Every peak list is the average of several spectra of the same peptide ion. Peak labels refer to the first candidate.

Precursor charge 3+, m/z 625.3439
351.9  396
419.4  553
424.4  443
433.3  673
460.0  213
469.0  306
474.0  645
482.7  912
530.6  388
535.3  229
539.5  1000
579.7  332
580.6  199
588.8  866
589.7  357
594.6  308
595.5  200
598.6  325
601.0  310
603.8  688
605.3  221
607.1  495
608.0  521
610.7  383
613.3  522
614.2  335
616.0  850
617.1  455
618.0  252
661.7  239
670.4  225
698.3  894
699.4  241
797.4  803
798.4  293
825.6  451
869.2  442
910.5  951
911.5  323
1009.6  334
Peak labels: {"535.3": "y5", "698.3": "y6 +Y", "797.4": "y7 +V", "910.5": "y8 +L", "1009.6": "y9 +V", "825.6": "y15 2+", "869.2": "y16 2+ +S", "351.9": "b7 2+", "433.3": "b8 2+ +Y", "482.7": "b9 2+ +V", "539.5": "b10 2+ +L", "588.8": "b11 2+ +V", "670.4": "b12 2+ +Y", "699.4": "y6 isotope", "798.4": "y7 isotope", "911.5": "y8 isotope"}
Likeliest peptide: HSIGIHGYVLVYSITSK, probability 0.99
Modified residues: none
Intensity explained: 49%
Backbone bonds with an ion: 8 of 16
Protein's organism: Schizosaccharomyces pombe
Order taken from the database: I3-G7, S13-K17

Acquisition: Sampled organism(s): Schizosaccharomyces pombe. Fragmentation was done with CID. MS2 resolution: low (0.5 m/z tolerance).